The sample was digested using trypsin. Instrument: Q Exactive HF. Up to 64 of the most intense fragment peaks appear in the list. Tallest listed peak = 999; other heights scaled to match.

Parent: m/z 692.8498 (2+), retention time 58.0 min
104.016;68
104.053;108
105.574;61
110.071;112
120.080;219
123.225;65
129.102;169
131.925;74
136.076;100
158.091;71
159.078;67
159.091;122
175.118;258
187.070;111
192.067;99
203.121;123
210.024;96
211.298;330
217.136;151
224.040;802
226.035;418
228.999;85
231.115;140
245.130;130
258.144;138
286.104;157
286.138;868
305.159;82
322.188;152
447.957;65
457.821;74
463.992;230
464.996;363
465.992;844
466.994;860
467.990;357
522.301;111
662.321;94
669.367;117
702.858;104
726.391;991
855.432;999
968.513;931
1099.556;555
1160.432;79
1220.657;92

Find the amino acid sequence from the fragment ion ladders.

Precursor m/z = 692.8498, charge = 2+, neutral mass = 1383.685 Da.

y ladder from the C-terminus, baseline water + proton = 19.018:
y1 175.118: +156.100 = R
y2 322.188: +147.070 = F
y4 522.301: +200.113 = perhaps L/I + S, or T + V (order unknown)
y5 669.367: +147.066 = F
y6 726.391: +57.024 = G
y7 855.432: +129.041 = E
y8 968.513: +113.081 = L/I
y9 1099.556: +131.043 = M
What remains between the final y ion and the whole peptide (MH+)? 285.14 = perhaps E + R, or V + W (order unknown)

We read the b series from the N-terminus, starting from a proton (1.007):
b? 187.070: +186.063 = perhaps W, or A + D, or E + G (order unknown)
b? 286.138: +99.068 = V

That gives (186.063 Da)VMLEGF(200.113 Da)FR; these steps do not settle the rest. L is written for L/I.

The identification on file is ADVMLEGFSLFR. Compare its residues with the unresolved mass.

186.063: AD, 186.064 by calculation
200.113: SL, 200.116 by calculation
Total: 1383.686 Da calculated, 1383.685 Da from the precursor.

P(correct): 99%
Peak annotations: imm M = 104.05, imm F = 120.08, y(1)-NH3 = 158.09, a(2) = 159.08, y(1) = 175.12, b(2) = 187.07, internal VM-CO = 203.12, internal ML-CO = 217.14, internal VM = 231.12, internal ML = 245.13, a(3) = 258.14, b(3) = 286.14, y(2)-NH3 = 305.16, y(2) = 322.19, y(4) = 522.30, y(5) = 669.37, y(6) = 726.39, y(7) = 855.43, y(8) = 968.51, y(9) = 1099.56